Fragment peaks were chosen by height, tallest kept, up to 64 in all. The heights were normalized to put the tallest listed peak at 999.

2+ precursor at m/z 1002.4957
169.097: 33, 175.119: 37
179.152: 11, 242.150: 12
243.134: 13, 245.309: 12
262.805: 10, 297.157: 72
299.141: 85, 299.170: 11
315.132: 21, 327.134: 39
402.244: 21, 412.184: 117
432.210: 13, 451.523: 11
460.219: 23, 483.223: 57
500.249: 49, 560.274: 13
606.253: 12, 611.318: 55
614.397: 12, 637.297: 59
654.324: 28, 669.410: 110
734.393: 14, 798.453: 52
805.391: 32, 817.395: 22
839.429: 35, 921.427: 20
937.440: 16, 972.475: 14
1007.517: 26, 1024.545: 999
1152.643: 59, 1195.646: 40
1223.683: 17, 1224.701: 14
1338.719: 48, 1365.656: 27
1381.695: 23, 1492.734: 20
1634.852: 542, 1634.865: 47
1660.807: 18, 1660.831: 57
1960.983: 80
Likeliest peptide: YYPAQDAK[Carbamyl]PEEGPINLR
Probability correct: 0.60
Lower-ranked matches: something else 0.40
Measured neutral mass: 2002.977 Da
Matched peaks:
PA internal	169.097
y1	175.119
PAQ internal	297.157
a2	299.141
AQD internal	315.132
b2	327.134
y3	402.244
PAQD internal	412.184
YPAQ internal	460.219
PAQDA internal	483.223
b5-NH3	606.253
PAQDAK[Carbamyl] internal	654.324
y6	669.410
y7	798.453
y15^2	839.429
y9-NH3	1007.517
y9	1024.545
y10	1195.646
y12	1381.695
y13-NH3	1492.734
y15-NH3	1660.831

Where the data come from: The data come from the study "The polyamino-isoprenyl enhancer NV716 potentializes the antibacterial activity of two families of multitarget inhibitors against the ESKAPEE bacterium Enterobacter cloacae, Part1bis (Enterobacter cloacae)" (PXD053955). Biological source: Enterobacter cloacae. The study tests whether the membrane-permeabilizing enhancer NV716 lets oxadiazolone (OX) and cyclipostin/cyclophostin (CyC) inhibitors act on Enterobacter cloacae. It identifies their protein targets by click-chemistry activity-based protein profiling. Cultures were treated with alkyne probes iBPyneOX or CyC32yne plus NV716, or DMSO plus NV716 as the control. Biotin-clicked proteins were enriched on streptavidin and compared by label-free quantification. Conditions of this sample: strain: ATCC 23355; material: cell lysate; extract: streptavidin enrichment of click-labelled proteins. Digestion of the proteins employed trypsin. MS used: Q Exactive Plus. Where isotope peaks gave a fragment's charge, it was converted to its singly charged m/z.